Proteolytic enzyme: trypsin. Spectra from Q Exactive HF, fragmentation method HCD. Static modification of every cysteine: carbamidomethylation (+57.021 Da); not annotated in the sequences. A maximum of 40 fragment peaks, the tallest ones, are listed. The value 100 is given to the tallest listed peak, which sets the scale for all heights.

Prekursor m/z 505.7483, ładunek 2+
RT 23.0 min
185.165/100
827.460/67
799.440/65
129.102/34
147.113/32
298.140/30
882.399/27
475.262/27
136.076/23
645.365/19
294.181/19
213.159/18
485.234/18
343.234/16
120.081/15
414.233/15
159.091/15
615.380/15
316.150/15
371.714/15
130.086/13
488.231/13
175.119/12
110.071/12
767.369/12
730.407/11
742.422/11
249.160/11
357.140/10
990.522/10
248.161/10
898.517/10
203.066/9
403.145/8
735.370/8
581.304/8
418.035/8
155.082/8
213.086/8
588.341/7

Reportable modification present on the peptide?
The answer is no.

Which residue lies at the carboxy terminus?
Lysine, i.e. K.

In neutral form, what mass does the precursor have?
Subtract 1.00728 from the m/z and multiply the result by 2: 1009.482 Da.

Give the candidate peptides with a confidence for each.
KDADTWFK - near certain

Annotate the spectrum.
120.081 is imm F; 129.102 is y1-H2O; 130.086 is y1-NH3; 147.113 is y1; 159.091 is imm W; 294.181 is y2; 298.140 is b3-NH3; 403.145 is int. DADT; 581.304 is y4; 767.369 is y6; 882.399 is y7
Likely interfering peptide: IVGPGLGSGVR [z=2] - 175.119 is y1; 213.159 is b2; 475.262 is y5; 588.341 is y6; 645.365 is y7; 742.422 is y8; 799.440 is y9